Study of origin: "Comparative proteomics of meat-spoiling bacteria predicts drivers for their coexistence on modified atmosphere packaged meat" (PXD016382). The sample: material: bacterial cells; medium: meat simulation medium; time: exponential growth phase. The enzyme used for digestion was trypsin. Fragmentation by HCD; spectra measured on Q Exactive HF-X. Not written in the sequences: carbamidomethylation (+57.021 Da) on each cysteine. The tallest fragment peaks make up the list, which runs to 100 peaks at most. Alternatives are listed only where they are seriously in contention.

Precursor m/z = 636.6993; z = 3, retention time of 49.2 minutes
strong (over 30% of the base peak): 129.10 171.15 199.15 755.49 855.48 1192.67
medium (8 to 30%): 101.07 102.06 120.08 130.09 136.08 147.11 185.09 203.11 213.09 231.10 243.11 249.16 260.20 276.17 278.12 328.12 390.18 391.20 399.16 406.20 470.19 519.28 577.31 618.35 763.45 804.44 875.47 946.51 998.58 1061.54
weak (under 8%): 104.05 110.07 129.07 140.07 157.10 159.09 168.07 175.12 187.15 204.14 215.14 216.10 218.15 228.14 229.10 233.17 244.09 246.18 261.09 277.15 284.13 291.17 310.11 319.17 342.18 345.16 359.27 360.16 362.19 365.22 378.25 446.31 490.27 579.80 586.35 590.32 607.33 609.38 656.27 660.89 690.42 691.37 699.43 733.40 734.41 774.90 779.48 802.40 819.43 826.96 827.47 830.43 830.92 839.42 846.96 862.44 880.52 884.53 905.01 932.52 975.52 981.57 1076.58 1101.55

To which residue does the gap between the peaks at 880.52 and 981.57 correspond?
Spacing 101.05 -> threonine (T), residue mass 101.05.

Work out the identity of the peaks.
147.11 = y1 +K | 260.20 = y2 +L | 359.27 = y3 +V | 446.31 = y4 +S | 779.48 = y7 +GIY | 880.52 = y8 +T | 981.57 = y9 +T | 1192.67 = y11 +PN | 660.89 = y12++ +K | 826.96 = y15++ +GQF | 855.48 = y16++ +G | 905.01 = y17++ +V | 199.15 = b2 +VV | 129.10 = y1-H2O | 130.09 = y1-NH3 | 215.14 = y4-NH3++ | 846.96 = y16-NH3++ | 171.15 = a2 | 243.11 = int(GGQ) | 342.18 = int(VGGQ) | 390.18 = int(GGQF) | 101.07 = Q immonium | 120.08 = F immonium | 136.08 = Y immonium | 827.47 = y15++ isotope

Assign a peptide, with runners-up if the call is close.
VVGGQFKPNTTGIYSVLK (0.99)
Probably mixed in: KMNVLLMEEQTDALSGK, charge 3, m/z 636.34; its peaks: 204.14 = y2 | 291.17 = y3 | 586.35 = b5 | 590.32 = y6 | 691.37 = y7 | 699.43 = b6 | 819.43 = y8